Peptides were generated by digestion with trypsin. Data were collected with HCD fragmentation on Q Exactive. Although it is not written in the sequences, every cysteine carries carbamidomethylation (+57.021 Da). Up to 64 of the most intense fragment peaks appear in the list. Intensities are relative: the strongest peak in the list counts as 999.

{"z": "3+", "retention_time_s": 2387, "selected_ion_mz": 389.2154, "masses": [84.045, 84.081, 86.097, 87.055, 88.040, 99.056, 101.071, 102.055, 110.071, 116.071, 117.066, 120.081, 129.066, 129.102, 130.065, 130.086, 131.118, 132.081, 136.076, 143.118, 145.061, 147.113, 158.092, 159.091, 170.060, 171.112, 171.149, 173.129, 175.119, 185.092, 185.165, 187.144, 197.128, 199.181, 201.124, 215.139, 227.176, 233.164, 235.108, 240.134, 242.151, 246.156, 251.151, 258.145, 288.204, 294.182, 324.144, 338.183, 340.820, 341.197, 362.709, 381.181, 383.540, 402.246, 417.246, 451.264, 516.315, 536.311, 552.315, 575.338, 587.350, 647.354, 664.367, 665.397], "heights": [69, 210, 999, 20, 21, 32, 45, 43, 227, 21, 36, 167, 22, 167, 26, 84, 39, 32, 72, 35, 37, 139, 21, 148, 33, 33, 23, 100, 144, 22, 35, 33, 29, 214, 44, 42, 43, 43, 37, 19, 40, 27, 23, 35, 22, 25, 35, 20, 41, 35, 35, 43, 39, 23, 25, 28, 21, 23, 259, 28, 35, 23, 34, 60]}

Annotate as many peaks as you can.
86.097 -> Imm-L/I | 110.071 -> Imm-H | 175.119 -> y1 | 84.045 -> Imm-E-H2O | 102.055 -> Imm-E | 383.540 -> p-NH3+++ | 145.061 -> b2 | 117.066 -> a2 | 587.350 -> y5 | 362.709 -> y6++ | 341.197 -> y9+++ | 294.182 -> y5++ | 417.246 -> y3 | 516.315 -> y4 | 158.092 -> y1-NH3 | 338.183 -> int SLH

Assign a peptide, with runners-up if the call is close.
{"GSPSLHAVLER": 0.99}